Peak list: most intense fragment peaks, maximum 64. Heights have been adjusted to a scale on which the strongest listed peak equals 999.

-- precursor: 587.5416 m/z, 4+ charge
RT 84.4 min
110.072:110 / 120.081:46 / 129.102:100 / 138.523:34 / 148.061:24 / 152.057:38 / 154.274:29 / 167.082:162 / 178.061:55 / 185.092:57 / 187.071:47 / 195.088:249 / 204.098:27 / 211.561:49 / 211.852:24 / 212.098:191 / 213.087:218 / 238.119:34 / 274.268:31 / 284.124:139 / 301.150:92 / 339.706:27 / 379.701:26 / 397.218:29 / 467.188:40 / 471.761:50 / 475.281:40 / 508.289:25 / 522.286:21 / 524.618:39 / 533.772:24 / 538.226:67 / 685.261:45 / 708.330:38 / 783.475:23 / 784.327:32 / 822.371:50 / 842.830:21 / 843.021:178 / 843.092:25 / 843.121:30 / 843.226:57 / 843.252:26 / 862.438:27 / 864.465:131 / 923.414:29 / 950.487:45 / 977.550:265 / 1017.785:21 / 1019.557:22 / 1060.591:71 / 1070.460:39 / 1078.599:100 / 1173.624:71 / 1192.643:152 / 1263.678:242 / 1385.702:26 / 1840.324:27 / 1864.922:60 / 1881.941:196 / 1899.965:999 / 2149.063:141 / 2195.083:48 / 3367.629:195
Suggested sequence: GHGKKVADALTNAVAHVDDM(ox)PNA
Conf.: 99%
Modified residues: oxidation on M20
Elemental formula: C98H159N31O34S
Calculated monoisotopic mass: 2346.1386 Da
Explained intensity: 53%
Source protein: Hemoglobin subunit alpha (HBA1, P69905)
Position in protein: 58-80
Observed mass: 2346.137 Da
Stretches of unproven order: G1-H2, G3-A7, V14-D19, N22-A23
Explained peaks: 1899.965: b_19; 977.550: b_10; 195.088: b_2; 1263.678: b_13; 1881.941: b_19-H2O; 1192.643: b_12; 284.124: y_3-NH3; 864.465: b_9; 110.072: immonium H; 1078.599: b_11; 301.150: y_3; 1060.591: b_11-H2O; 187.071: y_2-NH3; 950.487: b_19++; 467.188: internal HVDD; 397.218: b_8++; 204.098: y_2; 339.706: b_7++

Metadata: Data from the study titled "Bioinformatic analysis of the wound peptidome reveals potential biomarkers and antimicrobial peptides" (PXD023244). Material from Homo sapiens was analysed. The spectra come from peptides that were not subjected to protease digestion.